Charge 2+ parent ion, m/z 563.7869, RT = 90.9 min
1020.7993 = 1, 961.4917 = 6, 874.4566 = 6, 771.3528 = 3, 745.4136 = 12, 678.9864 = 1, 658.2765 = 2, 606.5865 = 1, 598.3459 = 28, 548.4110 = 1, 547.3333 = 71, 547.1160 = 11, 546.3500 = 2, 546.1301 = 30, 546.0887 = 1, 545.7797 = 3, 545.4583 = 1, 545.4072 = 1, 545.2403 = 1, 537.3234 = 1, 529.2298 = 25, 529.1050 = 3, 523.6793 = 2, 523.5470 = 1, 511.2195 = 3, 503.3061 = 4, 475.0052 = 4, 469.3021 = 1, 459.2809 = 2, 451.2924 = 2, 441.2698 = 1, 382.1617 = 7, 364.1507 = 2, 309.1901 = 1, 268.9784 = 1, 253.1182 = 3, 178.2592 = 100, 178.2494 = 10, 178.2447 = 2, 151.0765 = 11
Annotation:
253.12  y2+
382.16  y3+
529.23  y4+
658.28  y5+
771.35  y6+
469.30  b4+
598.35  b5+
745.41  b6+
874.46  b7+
961.49  b8+
364.15  y3-H2O+
511.22  y4-H2O+
451.29  b4-H2O+
Peptide: EIILEFESF 0.99
Calculated monoisotopic mass: 1125.5594 Da
Precursor mass error: -0.1 ppm
Intensity explained: 27%
Bond coverage: 6 of 8
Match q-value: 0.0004

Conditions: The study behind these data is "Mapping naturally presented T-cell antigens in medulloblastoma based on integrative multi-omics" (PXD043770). Derived from Homo sapiens. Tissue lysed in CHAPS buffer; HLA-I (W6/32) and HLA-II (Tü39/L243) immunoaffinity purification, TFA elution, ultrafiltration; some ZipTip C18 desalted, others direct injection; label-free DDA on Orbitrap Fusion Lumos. Conditions of this sample: material: brain tumor tissue; clinical group: medulloblastoma; extract: HLA class I immunoprecipitation (W6/32). The analysis was done without digesting the sample with a protease. Fragmentation by CID; spectra measured on Orbitrap Fusion Lumos.